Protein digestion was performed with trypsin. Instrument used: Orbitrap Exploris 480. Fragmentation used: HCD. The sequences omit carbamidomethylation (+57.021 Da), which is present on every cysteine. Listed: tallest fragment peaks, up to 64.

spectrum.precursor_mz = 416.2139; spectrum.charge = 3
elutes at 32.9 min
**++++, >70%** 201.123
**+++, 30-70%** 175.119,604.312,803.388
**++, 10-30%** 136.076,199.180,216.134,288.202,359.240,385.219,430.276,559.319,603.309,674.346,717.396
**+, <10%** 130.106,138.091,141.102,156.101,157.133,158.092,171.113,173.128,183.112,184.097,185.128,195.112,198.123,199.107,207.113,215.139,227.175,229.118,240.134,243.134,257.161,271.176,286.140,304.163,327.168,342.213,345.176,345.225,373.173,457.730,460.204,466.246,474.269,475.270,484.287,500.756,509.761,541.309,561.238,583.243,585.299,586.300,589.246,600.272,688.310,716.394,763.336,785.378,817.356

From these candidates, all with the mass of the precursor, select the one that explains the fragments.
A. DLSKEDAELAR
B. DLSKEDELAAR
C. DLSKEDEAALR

The answer is C, DLSKEDEAALR.

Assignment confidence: 99%
Ions assigned:
ion	m/z
a2	201.12
y7	803.39
y1	175.12
y3	359.24
y4	430.28
y6	674.35
SK internal	216.13
y5	559.32
y2	288.20
y9^2	509.76
y7-H2O	785.38
y8^2	466.25
b2	229.12
y1-NH3	158.09
y5-H2O	541.31
SKED internal	460.20
SKE internal	345.18
y2-NH3	271.18
SK-H2O internal	198.12
y9-H2O^2	500.76
SKE-H2O internal	327.17
b6	688.31
AL-CO internal	157.13
AL internal	185.13
y3-NH3	342.21
b7	817.36
y8-NH3^2	457.73
KED internal	373.17